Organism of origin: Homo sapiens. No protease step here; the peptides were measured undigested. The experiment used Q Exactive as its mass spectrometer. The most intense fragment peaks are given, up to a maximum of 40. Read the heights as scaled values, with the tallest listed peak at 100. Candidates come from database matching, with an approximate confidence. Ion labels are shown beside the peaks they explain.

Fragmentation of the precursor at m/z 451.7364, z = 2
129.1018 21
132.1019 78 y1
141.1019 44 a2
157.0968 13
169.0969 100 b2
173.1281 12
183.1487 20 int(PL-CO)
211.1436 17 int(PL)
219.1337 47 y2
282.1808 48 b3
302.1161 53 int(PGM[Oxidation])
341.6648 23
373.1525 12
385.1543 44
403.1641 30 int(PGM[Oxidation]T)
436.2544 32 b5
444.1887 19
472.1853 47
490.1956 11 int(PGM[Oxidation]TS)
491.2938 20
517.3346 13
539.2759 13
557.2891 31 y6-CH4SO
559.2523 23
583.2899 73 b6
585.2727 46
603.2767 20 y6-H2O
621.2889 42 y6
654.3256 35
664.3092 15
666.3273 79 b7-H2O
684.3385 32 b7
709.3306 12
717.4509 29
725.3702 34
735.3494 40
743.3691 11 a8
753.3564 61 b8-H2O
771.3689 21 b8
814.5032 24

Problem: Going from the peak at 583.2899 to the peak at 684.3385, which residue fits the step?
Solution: Taking the difference yields 101.0486, in agreement with threonine (T), residue mass 101.0477.

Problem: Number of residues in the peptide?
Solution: 9 amino acid residues.

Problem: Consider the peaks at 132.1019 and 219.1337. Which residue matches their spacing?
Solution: The step is 87.0318; serine (S) has residue mass 87.0320 and matches it.

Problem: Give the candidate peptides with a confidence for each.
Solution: APLPGM[Oxidation]TSL
Match confidence: secure
Other contenders: nothing close